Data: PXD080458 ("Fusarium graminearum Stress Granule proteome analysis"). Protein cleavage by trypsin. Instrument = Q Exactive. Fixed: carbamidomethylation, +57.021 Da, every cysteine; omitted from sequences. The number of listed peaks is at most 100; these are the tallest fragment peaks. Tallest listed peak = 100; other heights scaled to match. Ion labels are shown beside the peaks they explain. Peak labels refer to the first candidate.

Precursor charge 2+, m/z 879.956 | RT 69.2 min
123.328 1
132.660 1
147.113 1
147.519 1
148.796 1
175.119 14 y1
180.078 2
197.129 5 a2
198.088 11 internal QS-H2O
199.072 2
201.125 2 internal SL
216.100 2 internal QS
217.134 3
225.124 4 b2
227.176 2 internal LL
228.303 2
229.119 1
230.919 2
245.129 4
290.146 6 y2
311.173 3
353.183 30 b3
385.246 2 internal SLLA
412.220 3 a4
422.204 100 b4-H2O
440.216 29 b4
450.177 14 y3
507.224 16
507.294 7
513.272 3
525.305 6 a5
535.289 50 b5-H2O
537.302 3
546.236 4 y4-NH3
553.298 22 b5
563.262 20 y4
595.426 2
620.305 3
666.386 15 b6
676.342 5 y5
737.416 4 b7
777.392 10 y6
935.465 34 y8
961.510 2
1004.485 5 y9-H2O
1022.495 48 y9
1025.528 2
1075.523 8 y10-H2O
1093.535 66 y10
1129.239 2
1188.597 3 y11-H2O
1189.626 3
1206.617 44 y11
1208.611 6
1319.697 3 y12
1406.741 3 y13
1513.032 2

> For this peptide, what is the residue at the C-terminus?
The residue is arginine (R).

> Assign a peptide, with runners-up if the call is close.
(pyro)-QIQSLLASGTTILCDR - 0.99

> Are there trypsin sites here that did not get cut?
Count: 0.

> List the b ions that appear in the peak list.
b2, b3, b4, b5, b6 and b7.

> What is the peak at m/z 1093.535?
The ion observed at m/z 1093.535 is y10. It represents the last 10 residues (ASGTTILCDR), charge 1+.